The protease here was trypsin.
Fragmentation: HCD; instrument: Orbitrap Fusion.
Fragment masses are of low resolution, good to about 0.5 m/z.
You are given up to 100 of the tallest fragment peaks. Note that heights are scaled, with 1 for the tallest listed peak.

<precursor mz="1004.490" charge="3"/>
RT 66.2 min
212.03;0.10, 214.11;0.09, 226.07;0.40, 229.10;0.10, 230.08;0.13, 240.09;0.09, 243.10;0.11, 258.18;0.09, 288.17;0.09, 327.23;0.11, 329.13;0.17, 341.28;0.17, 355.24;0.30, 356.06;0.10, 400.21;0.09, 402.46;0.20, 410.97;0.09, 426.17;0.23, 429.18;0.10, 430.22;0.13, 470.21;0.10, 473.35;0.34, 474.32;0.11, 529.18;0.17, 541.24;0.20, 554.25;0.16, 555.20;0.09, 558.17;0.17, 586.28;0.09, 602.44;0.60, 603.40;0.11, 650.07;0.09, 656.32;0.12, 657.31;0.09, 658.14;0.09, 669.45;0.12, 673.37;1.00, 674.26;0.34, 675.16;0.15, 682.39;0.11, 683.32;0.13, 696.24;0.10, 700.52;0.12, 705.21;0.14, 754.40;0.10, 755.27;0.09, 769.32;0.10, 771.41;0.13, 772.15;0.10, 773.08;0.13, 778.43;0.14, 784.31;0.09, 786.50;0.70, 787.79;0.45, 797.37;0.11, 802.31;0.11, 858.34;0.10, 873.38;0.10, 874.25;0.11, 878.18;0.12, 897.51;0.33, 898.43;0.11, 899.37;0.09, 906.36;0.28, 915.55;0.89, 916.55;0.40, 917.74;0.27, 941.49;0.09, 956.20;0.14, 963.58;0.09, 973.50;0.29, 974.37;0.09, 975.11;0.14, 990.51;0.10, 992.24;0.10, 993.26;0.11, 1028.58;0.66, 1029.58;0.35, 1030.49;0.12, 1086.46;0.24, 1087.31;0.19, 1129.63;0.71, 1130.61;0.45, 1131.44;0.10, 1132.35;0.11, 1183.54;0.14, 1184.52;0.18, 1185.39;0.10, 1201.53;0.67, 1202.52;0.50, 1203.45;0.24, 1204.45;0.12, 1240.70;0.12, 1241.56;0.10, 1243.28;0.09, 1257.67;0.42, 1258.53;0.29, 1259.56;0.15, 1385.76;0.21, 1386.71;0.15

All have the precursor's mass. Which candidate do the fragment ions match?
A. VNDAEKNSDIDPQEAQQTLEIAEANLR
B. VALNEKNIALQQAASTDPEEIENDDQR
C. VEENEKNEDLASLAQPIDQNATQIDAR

Answer: A (VNDAEKNSDIDPQEAQQTLEIAEANLR).

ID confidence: confident, 99%
Ions assigned: 288.17 -> y_2, 473.35 -> y_4, 602.44 -> y_5, 673.37 -> y_6, 786.50 -> y_7, 915.55 -> y_8, 1028.58 -> y_9, 1129.63 -> y_10, 1257.67 -> y_11, 1385.76 -> y_12, 963.58 -> y_17++, 214.11 -> b_2, 329.13 -> b_3, 400.21 -> b_4, 529.18 -> b_5, 771.41 -> b_7, 858.34 -> b_8, 973.50 -> b_9, 1086.46 -> b_10, 1201.53 -> b_11, 778.43 -> b_14++, 878.18 -> b_16++, 656.32 -> y_6-NH3, 1240.70 -> y_11-NH3, 1183.54 -> b_11-H2O, 1184.52 -> b_11-NH3, 474.32 -> y_4 M+1, 603.40 -> y_5 M+1, 674.26 -> y_6 M+1, 916.55 -> y_8 M+1, 974.37 -> b_9 M+1, 1029.58 -> y_9 M+1, 1087.31 -> b_10 M+1, 1130.61 -> y_10 M+1, 1185.39 -> b_11-NH3 M+1, 1202.52 -> b_11 M+1, 1241.56 -> y_11-NH3 M+1, 1258.53 -> y_11 M+1, 1386.71 -> y_12 M+1